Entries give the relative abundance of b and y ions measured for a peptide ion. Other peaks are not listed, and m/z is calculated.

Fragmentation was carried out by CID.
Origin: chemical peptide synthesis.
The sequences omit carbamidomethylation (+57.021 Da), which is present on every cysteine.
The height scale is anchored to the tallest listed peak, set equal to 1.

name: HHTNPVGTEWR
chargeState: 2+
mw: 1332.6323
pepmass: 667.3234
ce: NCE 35
#Product m/z,relative abundance,annotation
275.125,0.44,b2
361.198,0.29,y2
376.173,0.03,b3
490.216,0.08,b4
591.289,0.03,y4
598.794,1.00,y10++
648.310,0.10,y5
686.337,0.03,b6
743.358,0.01,b7
747.378,0.02,y6
844.406,0.32,b8
958.474,0.33,y8
973.449,0.19,b9
1059.522,0.93,y9
1159.528,0.02,b10
1196.581,0.03,y10

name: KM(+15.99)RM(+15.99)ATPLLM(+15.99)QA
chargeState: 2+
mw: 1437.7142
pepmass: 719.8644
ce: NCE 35
#Product m/z,relative abundance,annotation
365.149,0.02,y3
478.233,0.02,y4
579.274,0.03,b4
611.311,0.03,b10++
655.817,0.23,y11++
675.341,0.12,b11++
688.370,1.00,y6
751.359,0.02,b6
961.496,0.02,b8
1074.580,0.03,b9

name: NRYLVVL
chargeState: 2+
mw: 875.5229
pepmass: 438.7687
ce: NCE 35
#Product m/z,relative abundance,annotation
132.102,0.15,y1
231.170,0.45,y2
271.151,0.03,b2
323.687,0.03,b5++
330.239,0.08,y3
373.221,0.99,b6++
547.299,0.13,b4
606.386,0.04,y5
646.367,0.90,b5
745.436,1.00,b6